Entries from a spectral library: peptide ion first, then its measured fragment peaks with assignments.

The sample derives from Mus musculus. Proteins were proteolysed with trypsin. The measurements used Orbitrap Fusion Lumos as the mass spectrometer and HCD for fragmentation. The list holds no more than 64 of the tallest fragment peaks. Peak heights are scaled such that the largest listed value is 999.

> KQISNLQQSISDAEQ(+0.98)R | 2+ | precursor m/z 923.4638
149.678 Th / 191
149.688 Th / 376
149.698 Th / 497
149.708 Th / 297
178.555 Th / 210
219.473 Th / 212
239.150 Th / 332 b2-18
253.007 Th / 205
259.880 Th / 200
276.841 Th / 196
313.209 Th / 242
370.243 Th / 276 b3
504.239 Th / 479 y4
706.048 Th / 218
706.292 Th / 300 y6
872.082 Th / 241
883.434 Th / 538
906.425 Th / 553
914.452 Th / 280 precursor-18^2+
914.953 Th / 581 precursor-17^2+
950.489 Th / 343
1034.465 Th / 582 y9
1145.508 Th / 386 y10-17
1162.522 Th / 603 y10
1275.609 Th / 422 y11
1389.656 Th / 327 y12
1476.686 Th / 999 y13
1589.765 Th / 780 y14
1700.784 Th / 259 y15-17
Confidence in the match: probable